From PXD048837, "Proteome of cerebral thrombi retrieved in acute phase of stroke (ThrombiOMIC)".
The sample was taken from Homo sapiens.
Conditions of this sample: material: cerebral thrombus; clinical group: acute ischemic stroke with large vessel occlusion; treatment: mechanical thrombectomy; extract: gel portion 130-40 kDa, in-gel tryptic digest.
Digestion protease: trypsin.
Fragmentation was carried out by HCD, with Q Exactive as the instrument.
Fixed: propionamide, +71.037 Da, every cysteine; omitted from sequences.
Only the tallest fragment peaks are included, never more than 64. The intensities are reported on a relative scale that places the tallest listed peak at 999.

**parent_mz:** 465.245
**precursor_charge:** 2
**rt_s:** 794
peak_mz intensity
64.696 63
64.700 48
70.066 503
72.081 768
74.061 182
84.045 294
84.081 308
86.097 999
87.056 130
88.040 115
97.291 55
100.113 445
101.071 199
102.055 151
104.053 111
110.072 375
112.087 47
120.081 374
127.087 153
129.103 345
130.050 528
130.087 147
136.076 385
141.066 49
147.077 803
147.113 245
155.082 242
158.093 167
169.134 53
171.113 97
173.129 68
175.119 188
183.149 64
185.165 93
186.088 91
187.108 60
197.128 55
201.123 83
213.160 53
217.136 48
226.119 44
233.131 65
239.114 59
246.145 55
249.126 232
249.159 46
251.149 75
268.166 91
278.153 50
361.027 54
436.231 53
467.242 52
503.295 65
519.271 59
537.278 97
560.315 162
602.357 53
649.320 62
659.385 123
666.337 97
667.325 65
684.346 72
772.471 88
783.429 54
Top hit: NAIHTFVQ (prob. 0.98)
Modifications: none
Elemental formula: C42H64N12O12
Share of listed intensity explained: 50%
Cleavages seen: 5 of 7
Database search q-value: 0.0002
Protein: Catalase (CAT, P04040)
Location: 507-514
Taxon: Homo sapiens
Neutral mass: 928.475 Da
Order not fixed by the main ion series: N1-A2, I3-H4
Annotation: 72.081 (immonium V) | 74.061 (immonium T) | 84.045 (immonium Q-NH3) | 86.097 (immonium L/I) | 87.056 (a(1)) | 101.071 (immonium Q) | 110.072 (immonium H) | 120.081 (immonium F) | 130.050 (y(1)-NH3) | 147.077 (y(1)) | 158.093 (a(2)) | 186.088 (b(2)) | 239.114 (internal HT) | 246.145 (y(2)) | 251.149 (internal IH) | 436.231 (b(4)) | 519.271 (b(5)-H2O) | 537.278 (b(5)) | 666.337 (b(6)-H2O) | 667.325 (b(6)-NH3) | 684.346 (b(6))